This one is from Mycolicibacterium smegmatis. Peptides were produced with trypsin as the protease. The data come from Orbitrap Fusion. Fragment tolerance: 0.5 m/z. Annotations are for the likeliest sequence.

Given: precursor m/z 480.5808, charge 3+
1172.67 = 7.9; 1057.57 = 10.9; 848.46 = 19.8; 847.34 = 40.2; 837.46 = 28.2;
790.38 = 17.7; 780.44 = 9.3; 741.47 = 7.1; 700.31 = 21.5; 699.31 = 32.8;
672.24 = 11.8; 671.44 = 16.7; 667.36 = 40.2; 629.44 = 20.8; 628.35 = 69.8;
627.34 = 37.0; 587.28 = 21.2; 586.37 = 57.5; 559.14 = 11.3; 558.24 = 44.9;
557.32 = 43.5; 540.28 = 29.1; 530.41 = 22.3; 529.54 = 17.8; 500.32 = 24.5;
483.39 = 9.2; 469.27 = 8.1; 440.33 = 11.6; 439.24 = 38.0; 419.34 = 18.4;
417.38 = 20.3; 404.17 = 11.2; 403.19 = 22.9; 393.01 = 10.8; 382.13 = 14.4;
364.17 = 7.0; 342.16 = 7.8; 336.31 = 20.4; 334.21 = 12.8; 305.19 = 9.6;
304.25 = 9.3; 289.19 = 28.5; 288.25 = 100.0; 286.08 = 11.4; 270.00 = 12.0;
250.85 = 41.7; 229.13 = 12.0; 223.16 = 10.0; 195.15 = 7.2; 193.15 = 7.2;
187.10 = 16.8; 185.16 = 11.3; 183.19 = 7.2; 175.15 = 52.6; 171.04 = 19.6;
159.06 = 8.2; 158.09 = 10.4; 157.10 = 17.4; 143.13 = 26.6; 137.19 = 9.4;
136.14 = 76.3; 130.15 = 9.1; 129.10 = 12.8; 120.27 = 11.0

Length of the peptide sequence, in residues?
A total of 13 residues.

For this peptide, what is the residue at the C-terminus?
Residue: arginine (R).

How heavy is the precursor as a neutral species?
1438.721 Da = 3 × (m/z − 1.00728).

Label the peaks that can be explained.
157.10 y(1)-H2O | 175.15 y(1) | 193.15 y(3)-H2O++ | 250.85 y(4)++ | 288.25 y(2) | 364.17 b(3)-H2O | 382.13 b(3) | 403.19 y(3) | 439.24 b(4) | 440.33 b(4) isotope | 500.32 y(4) | 540.28 y(5)-NH3 | 557.32 y(5) | 558.24 a(5) | 586.37 b(5) | 587.28 b(5) isotope | 628.35 y(6) | 629.44 y(6) isotope | 699.31 b(6) | 741.47 y(7)

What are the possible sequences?
- DEHGFILAGPDLR - 99%